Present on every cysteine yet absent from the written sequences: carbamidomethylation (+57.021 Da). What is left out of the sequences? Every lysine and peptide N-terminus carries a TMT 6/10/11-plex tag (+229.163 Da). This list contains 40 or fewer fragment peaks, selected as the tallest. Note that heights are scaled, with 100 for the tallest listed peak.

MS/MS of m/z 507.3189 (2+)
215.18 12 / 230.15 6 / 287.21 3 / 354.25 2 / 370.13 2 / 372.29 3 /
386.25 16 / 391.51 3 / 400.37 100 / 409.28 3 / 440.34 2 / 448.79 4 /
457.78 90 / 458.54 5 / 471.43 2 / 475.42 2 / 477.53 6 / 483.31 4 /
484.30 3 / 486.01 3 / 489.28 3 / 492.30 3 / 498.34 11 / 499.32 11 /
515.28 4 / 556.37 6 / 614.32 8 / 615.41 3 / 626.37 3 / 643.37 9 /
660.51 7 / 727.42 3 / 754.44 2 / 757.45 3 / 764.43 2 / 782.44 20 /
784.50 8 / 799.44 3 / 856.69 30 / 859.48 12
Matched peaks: 215.18 y2+, 515.28 y5+, 614.32 y6+, 727.42 y7+, 287.21 b1+, 499.32 b3+, 556.37 b4+, 643.37 b5+, 799.44 b6+, 354.25 y3-NH3+, 440.34 y4-H2O+, 782.44 b6-NH3+, 372.29 a2+, 471.43 a3+, 400.37 b2+ or b6++, 498.34 precursor-H2O++
Proposed peptides: {"GLVGSRPV": "99%"}
Chemical formula: C42[13C]4H81N12[15N]O12
Monoisotopic mass: 1012.6232 Da
Cleavages seen: 6 of 7
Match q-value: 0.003
Taxon: Homo sapiens
Observed mass: 1012.623 Da
Cleavage: one end was not made by the enzyme
Residues whose order the peaks leave open: P7-V8

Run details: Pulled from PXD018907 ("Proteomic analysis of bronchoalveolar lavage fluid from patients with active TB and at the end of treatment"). The sample was prepared from Homo sapiens. Exploratory study of the host proteome in bronchoalveolar lavage fluid supernatant from tuberculosis patients, comparing active pretreatment TB cases with clinically cured patients at the end of standard 6-month therapy (one of whom later relapsed). All ten patient samples were multiplexed in a single TMT 10-plex set and fractionated into 10 fractions before LC-MS. Proteins were proteolysed with trypsin. Spectra from Orbitrap Fusion Lumos, fragmentation method CID. Low-resolution MS/MS; allow 0.5 m/z on fragment masses.